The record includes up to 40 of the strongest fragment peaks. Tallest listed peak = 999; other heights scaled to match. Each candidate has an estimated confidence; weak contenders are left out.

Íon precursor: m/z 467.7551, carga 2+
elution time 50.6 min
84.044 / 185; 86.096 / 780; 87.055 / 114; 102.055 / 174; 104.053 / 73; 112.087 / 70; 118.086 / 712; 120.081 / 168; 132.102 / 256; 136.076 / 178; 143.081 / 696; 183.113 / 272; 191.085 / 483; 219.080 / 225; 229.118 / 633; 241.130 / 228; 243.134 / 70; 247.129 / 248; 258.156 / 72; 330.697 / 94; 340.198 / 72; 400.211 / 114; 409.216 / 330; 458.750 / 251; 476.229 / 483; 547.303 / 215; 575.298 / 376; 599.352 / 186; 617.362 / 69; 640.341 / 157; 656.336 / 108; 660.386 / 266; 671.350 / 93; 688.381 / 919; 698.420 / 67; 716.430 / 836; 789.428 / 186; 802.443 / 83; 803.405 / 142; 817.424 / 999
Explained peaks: 118.086 y1 | 247.129 y2 | 716.430 y6 | 219.080 b2 | 476.229 b4 | 575.298 b5 | 688.381 b6 | 817.424 b7 | 409.216 b7(2+) | 229.118 y2-H2O | 698.420 y6-H2O | 671.350 b6-NH3 | 400.211 b7-H2O(2+) | 191.085 a2 | 547.303 a5 | 660.386 a6 | 789.428 a7 | 458.750 prec-H2O(2+) | 243.134 internal IE | 258.156 internal TR | 84.044 immonium E-H2O | 86.096 immonium L/I | 102.055 immonium E | 104.053 immonium M | 112.087 immonium R-NH3
Match: SMTRVIEV
Probability: 99%
Competing matches: n/a
Modifications: none
Elemental formula: C39H71N11O13S
Monoisotopic mass: 933.4954 Da
Intensity explained: 76%
Protein's organism: Homo sapiens

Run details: The specimen is from Homo sapiens. The analysis was done without digesting the sample with a protease. Acquisition: HCD on Orbitrap Fusion.